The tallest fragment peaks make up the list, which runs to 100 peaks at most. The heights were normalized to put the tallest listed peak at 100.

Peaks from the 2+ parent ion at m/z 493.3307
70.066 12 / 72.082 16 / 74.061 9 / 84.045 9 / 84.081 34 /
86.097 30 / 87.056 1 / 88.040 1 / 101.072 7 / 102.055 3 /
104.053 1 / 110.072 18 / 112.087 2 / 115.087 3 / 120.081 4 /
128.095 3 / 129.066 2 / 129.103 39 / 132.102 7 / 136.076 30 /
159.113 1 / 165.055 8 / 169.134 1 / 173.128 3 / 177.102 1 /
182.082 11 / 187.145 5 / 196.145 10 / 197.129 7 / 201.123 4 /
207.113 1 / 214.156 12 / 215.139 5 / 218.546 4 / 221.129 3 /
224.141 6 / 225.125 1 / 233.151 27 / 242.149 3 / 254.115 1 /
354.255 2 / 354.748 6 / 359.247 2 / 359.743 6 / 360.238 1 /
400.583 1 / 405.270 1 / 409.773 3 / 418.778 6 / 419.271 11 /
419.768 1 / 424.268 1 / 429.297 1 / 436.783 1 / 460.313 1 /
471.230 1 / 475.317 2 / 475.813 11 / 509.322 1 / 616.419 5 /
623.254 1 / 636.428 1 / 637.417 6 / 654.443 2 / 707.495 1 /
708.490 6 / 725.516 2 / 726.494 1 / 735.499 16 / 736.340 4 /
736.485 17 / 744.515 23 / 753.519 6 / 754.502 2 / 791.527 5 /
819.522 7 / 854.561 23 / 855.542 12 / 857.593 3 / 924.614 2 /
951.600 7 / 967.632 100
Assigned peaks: 84.08: Imm-K-NH3; 86.10: Imm-L/I; 233.15: y(2); 744.52: y(6); 854.56: b(7); 736.49: b(6)-NH3; 72.08: Imm-V; 735.50: b(6)-H2O; 214.16: a(2); 419.27: b(7)-NH3(2+); 74.06: Imm-T; 84.05: Imm-Q-NH3; 101.07: a(1); 132.10: y(1); 224.14: b(2)-H2O; 418.78: b(7)-H2O(2+); 753.52: b(6); 637.42: b(5)-NH3; 215.14: y(2)-H2O; 616.42: y(5); 242.15: b(2); 857.59: y(7); 112.09: Imm-R-NH3; 654.44: b(5); 725.52: a(6); 429.30: y(7)(2+); 225.13: b(2)-NH3; 636.43: b(5)-H2O; 726.49: y(6)-H2O; 460.31: y(4); 509.32: b(4)-NH3
Possible peptides: {"QLKRKVTL": "99%"}
Chemical formula: C44H84N14O11; Theoretical neutral mass: 984.6444 Da; Backbone bonds with an ion: 7 of 7; Source protein: Cystine/glutamate transporter (SLC7A11, Q9UPY5); Location: 39-46; Order not fixed by the main ion series: none

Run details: Species sampled: Homo sapiens. Recorded for this sample: extract: MHC class I immunoprecipitated peptides. There was no protease digestion in this experiment. Data were collected on orbitrap.